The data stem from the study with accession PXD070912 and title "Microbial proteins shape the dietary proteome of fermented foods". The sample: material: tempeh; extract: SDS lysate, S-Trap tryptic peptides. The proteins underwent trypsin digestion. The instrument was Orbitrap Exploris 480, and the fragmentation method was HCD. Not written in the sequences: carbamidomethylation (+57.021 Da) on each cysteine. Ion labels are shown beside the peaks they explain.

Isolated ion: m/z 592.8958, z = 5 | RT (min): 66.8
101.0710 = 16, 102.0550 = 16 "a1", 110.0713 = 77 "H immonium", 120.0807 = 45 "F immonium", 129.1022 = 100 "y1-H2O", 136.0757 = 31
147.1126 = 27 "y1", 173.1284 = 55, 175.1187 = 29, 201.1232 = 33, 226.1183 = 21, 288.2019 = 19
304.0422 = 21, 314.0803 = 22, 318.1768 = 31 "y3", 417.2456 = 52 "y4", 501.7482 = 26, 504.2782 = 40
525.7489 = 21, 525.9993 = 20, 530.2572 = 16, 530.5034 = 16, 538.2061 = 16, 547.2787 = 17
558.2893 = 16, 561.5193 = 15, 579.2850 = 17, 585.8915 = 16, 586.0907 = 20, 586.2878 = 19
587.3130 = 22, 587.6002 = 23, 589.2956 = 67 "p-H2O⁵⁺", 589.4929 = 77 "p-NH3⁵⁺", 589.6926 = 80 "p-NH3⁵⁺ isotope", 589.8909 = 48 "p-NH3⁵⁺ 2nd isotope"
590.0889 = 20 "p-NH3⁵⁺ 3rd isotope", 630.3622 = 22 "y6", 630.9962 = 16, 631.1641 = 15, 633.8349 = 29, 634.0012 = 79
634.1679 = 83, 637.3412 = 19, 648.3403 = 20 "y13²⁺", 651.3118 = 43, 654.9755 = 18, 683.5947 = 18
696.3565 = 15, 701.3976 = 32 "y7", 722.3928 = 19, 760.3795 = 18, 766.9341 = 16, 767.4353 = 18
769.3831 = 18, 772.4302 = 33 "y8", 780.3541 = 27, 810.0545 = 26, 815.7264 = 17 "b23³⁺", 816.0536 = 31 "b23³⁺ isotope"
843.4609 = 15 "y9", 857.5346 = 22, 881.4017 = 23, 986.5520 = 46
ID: ETHELGAHFESLADKVTDHAAANVVGNK
Match probability: 90%
Modifications: none | Matched intensity: 42% | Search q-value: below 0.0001 | Precursor neutral mass: 2959.443 Da | Residues whose order the peaks leave open: E1-K15, V16-H19, G26-N27